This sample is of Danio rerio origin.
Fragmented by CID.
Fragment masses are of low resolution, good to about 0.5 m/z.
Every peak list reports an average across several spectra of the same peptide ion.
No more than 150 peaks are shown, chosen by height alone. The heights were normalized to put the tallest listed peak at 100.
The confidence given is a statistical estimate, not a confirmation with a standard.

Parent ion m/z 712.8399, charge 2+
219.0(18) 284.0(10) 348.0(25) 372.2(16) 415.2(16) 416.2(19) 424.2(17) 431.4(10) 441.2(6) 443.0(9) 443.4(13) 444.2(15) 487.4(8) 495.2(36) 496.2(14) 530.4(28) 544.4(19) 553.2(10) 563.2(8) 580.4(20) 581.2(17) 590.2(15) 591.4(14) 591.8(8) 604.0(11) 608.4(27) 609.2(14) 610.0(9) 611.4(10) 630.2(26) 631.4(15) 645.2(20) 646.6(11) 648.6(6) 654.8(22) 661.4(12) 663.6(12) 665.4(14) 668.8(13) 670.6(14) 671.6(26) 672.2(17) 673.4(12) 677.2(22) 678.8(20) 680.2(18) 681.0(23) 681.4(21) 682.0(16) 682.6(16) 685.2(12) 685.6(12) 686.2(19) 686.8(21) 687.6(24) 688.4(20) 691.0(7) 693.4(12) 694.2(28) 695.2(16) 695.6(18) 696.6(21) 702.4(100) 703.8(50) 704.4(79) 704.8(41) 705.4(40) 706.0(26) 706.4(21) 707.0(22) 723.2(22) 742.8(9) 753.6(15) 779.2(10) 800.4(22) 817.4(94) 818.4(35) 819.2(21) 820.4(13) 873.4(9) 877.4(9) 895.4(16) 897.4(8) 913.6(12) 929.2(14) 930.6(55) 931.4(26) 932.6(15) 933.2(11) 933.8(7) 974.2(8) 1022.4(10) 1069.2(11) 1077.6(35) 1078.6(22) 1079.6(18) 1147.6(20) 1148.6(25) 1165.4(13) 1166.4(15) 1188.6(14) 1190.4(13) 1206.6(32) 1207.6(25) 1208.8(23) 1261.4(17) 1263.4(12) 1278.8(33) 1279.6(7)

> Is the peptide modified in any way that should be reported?
Yes. To report: oxidation on M2.

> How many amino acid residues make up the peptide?
13 residues in total.

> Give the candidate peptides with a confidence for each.
AM[+15.9949]EFLDGDNGVLK
Confidence: 99%

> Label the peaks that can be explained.
702.4 (y7), 817.4 (y8), 930.6 (y9), 703.8 (p-18^2+), 495.2 (b4), 1077.6 (y10), 818.4 (y8 M+1), 1206.6 (y11), 530.4 (y5), 608.4 (b5), 931.4 (y9 M+1), 1207.6 (y11 M+1), 1078.6 (y10 M+1), 800.4 (y8-17), 416.2 (y4), 219.0 (b2), 895.4 (b8), 590.2 (b5-18), 1188.6 (y11-18), 496.2 (b4 M+1), 604.0 (y11^2+), 877.4 (b8-18)

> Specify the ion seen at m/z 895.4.
Ion: b8. m/z: 895.4. Corresponds to the first 8 residues (AMEFLDGD), charge 1+.

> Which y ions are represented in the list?
y4, y5, y7, y8, y9, y10 and y11.

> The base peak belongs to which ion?
For m/z 702.4, the assignment is y7: the last 7 residues (GDNGVLK), charge 1+.

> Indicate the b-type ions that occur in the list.
b2, b4, b5 and b8.